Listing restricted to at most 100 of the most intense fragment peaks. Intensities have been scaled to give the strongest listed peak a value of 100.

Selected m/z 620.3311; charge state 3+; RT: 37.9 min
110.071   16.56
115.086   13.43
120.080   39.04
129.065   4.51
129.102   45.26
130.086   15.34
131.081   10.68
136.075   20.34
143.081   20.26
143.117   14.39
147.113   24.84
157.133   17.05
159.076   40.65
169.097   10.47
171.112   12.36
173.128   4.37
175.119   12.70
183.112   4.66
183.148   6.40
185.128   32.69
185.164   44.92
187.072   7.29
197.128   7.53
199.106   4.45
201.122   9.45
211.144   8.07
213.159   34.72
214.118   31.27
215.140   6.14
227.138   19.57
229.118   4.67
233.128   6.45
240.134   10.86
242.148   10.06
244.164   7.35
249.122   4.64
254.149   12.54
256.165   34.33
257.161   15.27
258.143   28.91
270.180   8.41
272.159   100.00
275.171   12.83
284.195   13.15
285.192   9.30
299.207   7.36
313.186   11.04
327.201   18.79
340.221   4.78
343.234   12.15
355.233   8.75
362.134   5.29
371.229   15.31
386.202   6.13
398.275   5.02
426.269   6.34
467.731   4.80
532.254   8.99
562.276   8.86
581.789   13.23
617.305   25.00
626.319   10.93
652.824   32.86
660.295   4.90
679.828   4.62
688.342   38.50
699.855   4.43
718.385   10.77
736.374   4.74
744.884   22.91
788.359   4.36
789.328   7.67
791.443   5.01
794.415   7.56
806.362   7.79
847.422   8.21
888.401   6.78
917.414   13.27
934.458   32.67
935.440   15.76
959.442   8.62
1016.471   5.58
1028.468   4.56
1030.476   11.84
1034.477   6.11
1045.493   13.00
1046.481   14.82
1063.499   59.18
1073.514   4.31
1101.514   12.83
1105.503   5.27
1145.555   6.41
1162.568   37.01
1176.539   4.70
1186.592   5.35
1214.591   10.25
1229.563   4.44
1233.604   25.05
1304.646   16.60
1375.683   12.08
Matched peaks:
  147.113 y1
  275.171 y2
  562.276 y5
  718.385 y6
  847.422 y7
  934.458 y8
  467.731 y8(2+)
  1063.499 y9
  532.254 y9(2+)
  1162.568 y10
  581.789 y10(2+)
  1233.604 y11
  617.305 y11(2+)
  1304.646 y12
  652.824 y12(2+)
  1375.683 y13
  688.342 y13(2+)
  744.884 y14(2+)
  794.415 y15(2+)
  159.076 b2
  272.159 b3
  371.229 b4
  129.102 y1-H2O
  130.086 y1-NH3
  257.161 y2-H2O
  258.143 y2-NH3
  386.202 y3-H2O
  1045.493 y9-H2O
  1046.481 y9-NH3
  679.828 y13-NH3(2+)
  736.374 y14-NH3(2+)
  254.149 b3-H2O
  131.081 a2
  244.164 a3
  343.234 a4
  115.086 int. AA-CO
  143.081 int. AA
  143.117 int. GL-CO
  157.133 int. LA-CO
  171.112 int. GL
  185.128 int. LA
  185.164 int. LV-CO
  201.122 int. VE-CO
  213.159 int. LV
  214.118 int. AAA
  229.118 int. VE
  242.148 int. AAV
  256.165 int. LAA
  270.180 int. GLV
  284.195 int. VLA
  313.186 int. AAAV
  327.201 int. LAAA
  355.233 int. VLAA
Best hit: TGLVLAAAVESERSAEQK
Confidence: high, 99%
Modified residues: none
Formula: C78H135N23O29
Precursor error: -4.4 ppm
Matched intensity: 73%
Bonds covered: 14 of 17
Precursor neutral mass: 1857.971 Da
Residues whose order the peaks leave open: T1-G2, S14-E16

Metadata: Experimental condition: run type: standard. Fragmentation | HCD. Material: synthetic peptides.